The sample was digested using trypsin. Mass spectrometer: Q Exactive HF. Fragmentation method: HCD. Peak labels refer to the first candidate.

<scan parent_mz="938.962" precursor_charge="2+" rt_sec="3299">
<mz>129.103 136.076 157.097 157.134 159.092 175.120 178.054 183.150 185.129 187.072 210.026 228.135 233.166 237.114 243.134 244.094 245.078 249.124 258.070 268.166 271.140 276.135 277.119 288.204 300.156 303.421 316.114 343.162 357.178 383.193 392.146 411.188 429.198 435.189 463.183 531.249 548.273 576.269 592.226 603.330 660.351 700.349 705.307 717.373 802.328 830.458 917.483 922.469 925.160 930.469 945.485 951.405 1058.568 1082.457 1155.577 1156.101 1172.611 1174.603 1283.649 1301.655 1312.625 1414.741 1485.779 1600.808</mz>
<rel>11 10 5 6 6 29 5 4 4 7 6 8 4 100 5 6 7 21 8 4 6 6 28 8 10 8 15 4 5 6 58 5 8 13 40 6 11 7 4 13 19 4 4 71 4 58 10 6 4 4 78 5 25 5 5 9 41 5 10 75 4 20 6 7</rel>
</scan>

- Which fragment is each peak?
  [(157.134, "int. AI-CO"), (175.120, "y1"), (185.129, "int. AI"), (187.072, "int. DA"), (228.135, "int. NI"), (243.134, "int. IE"), (244.094, "int. EN"), (245.078, "int. ED"), (249.124, "a2"), (277.119, "b2"), (288.204, "y2"), (300.156, "int. DAI"), (316.114, "int. EDA"), (343.162, "int. NID"), (357.178, "int. IEN"), (392.146, "b3"), (429.198, "int. EDAI"), (435.189, "a4"), (463.183, "b4"), (548.273, "a5"), (576.269, "b5"), (603.330, "y5"), (660.351, "y6"), (700.349, "y7-NH3"), (705.307, "b6"), (717.373, "y7"), (802.328, "b7-NH3"), (830.458, "y8"), (945.485, "y9"), (1058.568, "y10"), (1155.577, "y11-NH3"), (1172.611, "y11"), (1283.649, "y12-H2O"), (1301.655, "y12"), (1414.741, "y13"), (1485.779, "y14"), (1600.808, "y15")]

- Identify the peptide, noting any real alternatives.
  1. FEDAIENIDIGGPSMLR 99%